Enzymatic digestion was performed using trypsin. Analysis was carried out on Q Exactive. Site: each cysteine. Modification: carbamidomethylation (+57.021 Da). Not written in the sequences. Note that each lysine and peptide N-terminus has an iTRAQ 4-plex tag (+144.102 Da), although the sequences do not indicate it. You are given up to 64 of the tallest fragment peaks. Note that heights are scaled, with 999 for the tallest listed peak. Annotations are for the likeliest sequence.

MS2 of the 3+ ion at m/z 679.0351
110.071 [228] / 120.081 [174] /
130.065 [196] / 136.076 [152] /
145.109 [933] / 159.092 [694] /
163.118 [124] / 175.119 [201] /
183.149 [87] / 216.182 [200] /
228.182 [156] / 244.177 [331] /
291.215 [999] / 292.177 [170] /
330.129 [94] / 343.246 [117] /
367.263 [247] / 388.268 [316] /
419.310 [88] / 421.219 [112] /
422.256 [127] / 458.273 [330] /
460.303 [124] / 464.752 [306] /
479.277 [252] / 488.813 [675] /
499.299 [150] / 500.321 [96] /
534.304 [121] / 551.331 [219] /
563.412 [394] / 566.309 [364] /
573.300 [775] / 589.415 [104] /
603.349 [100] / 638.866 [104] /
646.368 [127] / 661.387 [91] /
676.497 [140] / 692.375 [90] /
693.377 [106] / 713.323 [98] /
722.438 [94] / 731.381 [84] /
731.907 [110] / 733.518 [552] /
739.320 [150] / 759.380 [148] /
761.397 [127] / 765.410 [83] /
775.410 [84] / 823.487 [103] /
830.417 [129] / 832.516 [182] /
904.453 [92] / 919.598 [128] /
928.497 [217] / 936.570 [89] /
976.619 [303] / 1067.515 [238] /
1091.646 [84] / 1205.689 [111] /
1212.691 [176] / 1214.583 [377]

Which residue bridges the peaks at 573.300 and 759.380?
The distance between the peaks is 186.080, which fits the residue mass of tryptophan (W), 186.079.

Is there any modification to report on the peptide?
The answer is no.

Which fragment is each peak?
- y1+ +K, 291.215
- y2+ +K, 563.412
- y3+ +L, 676.497
- y4+ +G, 733.518
- y4++, 367.263
- y5+ +W, 919.598
- y5++, 460.303
- y6+ +G, 976.619
- y6++, 488.813
- y7+ +D, 1091.646
- y8+ +N, 1205.689
- y8++, 603.349
- y9++ +A, 638.866
- y10++ +W, 731.907
- b1+ +V, 244.177
- b2+ +V, 343.246
- b3+ +D, 458.273
- b4+ +D, 573.300
- b5+ +W, 759.380
- b6+ +A, 830.417
- a1+, 216.182
- a5+, 731.381
- int(VDD), 330.129
- imm W, 159.092
- whole tag, 145.109

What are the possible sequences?
VVDDWANDGWGLKK (almost certain, 99%)

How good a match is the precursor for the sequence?
The computed m/z is 679.0373; the error is therefore -3.2 ppm.

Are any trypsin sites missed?
After K13; 1 in total.